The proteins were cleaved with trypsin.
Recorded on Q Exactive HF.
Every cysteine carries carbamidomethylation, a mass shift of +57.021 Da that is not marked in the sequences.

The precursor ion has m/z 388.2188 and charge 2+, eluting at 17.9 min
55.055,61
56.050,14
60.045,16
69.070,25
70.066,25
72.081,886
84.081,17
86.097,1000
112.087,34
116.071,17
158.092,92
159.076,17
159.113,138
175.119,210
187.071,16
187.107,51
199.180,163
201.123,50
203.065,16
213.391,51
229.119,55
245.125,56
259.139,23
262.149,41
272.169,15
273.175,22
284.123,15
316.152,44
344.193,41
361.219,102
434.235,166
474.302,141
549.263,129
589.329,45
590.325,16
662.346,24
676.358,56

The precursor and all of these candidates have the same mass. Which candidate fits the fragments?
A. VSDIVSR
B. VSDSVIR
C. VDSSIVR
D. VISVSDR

Answer: A
Ion matches (b and y): 7 for A, 5 for B, 3 for C and 2 for D.

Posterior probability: 0.99
Fragment annotation:
ion	m/z
y(1)	175.119
y(2)	262.149
y(3)	361.219
y(4)	474.302
y(5)	589.329
y(6)	676.358
b(2)	187.107
y(1)-NH3	158.092
y(2)-NH3	245.125
y(3)-NH3	344.193
b(3)-H2O	284.123
a(2)	159.113
int. DI-CO	201.123
int. SD	203.065
int. DI	229.119
int. SDI	316.152
S immonium	60.045
V immonium	72.081
L/I immonium	86.097
R-NH3 immonium	112.087